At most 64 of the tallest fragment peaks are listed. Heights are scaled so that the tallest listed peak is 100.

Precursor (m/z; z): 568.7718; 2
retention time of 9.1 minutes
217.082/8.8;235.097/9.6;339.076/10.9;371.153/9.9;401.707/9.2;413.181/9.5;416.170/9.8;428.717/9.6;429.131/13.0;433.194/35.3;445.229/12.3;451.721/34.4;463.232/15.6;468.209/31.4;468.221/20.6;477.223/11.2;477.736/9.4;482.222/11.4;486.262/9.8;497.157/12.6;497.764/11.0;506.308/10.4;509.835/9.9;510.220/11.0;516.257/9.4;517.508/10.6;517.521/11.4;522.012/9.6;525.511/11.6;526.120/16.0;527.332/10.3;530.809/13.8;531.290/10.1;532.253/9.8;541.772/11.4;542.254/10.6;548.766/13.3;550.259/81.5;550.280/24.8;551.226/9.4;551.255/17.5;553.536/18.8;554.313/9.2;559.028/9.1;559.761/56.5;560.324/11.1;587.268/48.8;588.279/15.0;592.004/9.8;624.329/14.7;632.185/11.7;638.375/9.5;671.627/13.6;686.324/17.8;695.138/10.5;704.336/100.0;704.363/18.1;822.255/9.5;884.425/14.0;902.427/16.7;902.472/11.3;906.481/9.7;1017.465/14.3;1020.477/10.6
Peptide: HPEVSPGPTDT
Estimated confidence: fairly confident
Competing matches: nothing close
PTMs: none; Explained intensity: 46%; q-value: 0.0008; Protein match: Carbamoyl-phosphate synthase [ammonia], mitochondrial (Cps1, Q8C196); Location: 377-387; Protein's organism: Mus musculus; Residues the ladder does not order: H1-V4, P6-G7, P8-T9
Assigned peaks: 217.08 [y2-H2O]; 235.10 [y2]; 433.19 [y4]; 451.72 [b9++]; 463.23 [b4]; 468.21 [PGPTD internal]; 532.25 [b5-H2O]; 550.26 [b5]; 559.76 [precursor-H2O++]; 587.27 [y6]; 686.32 [b7-H2O]; 704.34 [b7]; 884.43 [b9-H2O]; 902.43 [b9]; 1017.47 [b10]

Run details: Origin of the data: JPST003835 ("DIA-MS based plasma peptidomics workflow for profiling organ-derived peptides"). This one is from Mus musculus. Experimental condition: material: liver; extract: endogenous peptide extract. The workflow contained no protease digestion step. Instrument of acquisition: timsTOF HT.